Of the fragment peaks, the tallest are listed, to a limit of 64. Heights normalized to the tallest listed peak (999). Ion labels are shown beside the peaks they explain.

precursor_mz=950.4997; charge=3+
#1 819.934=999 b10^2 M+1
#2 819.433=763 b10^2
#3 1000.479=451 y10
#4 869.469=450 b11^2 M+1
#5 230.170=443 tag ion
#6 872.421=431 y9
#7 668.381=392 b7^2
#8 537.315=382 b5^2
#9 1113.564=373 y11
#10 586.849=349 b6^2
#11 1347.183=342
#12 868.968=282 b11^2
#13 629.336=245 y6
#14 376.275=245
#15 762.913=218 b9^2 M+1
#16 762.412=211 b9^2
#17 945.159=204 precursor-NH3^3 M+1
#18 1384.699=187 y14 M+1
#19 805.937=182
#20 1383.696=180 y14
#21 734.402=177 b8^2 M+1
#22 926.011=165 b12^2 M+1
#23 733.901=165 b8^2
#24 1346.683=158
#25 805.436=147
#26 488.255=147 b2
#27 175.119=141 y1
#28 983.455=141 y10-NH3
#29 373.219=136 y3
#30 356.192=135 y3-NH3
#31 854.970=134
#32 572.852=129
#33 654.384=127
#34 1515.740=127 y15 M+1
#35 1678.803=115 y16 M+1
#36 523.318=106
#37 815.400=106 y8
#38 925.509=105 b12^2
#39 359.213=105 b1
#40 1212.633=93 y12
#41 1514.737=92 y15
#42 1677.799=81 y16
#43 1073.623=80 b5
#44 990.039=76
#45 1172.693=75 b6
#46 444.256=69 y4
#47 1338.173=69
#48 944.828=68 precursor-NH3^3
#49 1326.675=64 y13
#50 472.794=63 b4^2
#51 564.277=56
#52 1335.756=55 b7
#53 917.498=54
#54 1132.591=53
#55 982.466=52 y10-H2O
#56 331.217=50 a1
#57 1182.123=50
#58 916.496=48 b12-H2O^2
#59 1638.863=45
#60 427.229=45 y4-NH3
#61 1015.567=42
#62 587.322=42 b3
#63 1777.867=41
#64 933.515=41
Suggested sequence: (+229.16)-EEVK(+229.16)EVYMGNVIQGGEGQAPTR
ID confidence: very high
PTMs: a TMT 6/10/11-plex tag on the N-terminus and a TMT 6/10/11-plex tag on K4 | Elemental formula: C117[13C]8H203N31[15N]2O40S | Theoretical neutral mass: 2848.4795 Da | Matched intensity: 82% | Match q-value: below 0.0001 | Protein: Acetyl-CoA acetyltransferase, mitochondrial (Acat1, Q8QZT1) | Residues: 81-102 | Organism: Mus musculus | Measured neutral mass: 2848.477 Da | Stretches of unproven order: G15-E16, G17-Q18, P20-T21

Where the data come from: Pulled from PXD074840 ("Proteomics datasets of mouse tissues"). Sample species: Mus musculus. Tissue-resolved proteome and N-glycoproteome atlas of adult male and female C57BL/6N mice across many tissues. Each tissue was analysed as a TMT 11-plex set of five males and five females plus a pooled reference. Proteolytic enzyme: trypsin. Mass spectrometer Orbitrap Exploris 240, fragmentation HCD.